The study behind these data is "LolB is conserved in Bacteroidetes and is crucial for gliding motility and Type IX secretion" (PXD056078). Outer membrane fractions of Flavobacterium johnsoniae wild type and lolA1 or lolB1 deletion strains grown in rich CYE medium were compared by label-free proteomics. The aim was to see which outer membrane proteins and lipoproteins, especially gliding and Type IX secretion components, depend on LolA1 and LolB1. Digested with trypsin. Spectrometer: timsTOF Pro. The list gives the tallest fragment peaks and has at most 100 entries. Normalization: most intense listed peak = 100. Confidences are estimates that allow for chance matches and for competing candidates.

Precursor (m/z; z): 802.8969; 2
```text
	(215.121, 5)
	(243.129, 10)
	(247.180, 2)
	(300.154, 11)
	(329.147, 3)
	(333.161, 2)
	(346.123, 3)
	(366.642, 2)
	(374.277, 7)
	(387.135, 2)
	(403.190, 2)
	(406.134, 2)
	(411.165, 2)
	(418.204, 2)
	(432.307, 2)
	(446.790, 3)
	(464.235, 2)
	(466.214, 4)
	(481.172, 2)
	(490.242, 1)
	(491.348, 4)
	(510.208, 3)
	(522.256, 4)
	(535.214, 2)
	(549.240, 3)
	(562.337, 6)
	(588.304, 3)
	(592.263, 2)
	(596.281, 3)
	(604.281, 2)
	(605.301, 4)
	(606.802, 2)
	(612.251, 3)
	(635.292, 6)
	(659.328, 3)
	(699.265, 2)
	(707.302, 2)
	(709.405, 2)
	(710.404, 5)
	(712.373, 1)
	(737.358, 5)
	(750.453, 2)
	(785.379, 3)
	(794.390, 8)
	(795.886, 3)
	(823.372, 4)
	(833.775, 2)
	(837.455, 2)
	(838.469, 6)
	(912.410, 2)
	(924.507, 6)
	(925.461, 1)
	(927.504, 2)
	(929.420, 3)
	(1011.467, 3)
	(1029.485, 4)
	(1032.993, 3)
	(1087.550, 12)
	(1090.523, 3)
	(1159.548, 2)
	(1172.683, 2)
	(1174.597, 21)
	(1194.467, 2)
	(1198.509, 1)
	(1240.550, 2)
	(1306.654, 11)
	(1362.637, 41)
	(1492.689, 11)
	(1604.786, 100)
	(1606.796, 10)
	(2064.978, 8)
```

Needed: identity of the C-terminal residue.
Lysine (K).

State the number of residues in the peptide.
The peptide is 14 residues long.

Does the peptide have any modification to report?
The answer is no.

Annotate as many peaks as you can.
b3 (300.15); y3 (374.28); internal FMGK (464.24); y5 (562.34); y6 (709.41); y13-H2O(2+) (737.36); parent-NH3(2+) (794.39); y7 (837.46); y8 (924.51); y9 (1087.55); y10 (1174.60); y12 (1362.64); parent (1604.79)

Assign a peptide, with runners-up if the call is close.
LEGMSYSQFMGKVK, confident

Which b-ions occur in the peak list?
b3.

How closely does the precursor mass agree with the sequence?
The calculated m/z comes out at 802.8942, for an error of +3.4 ppm.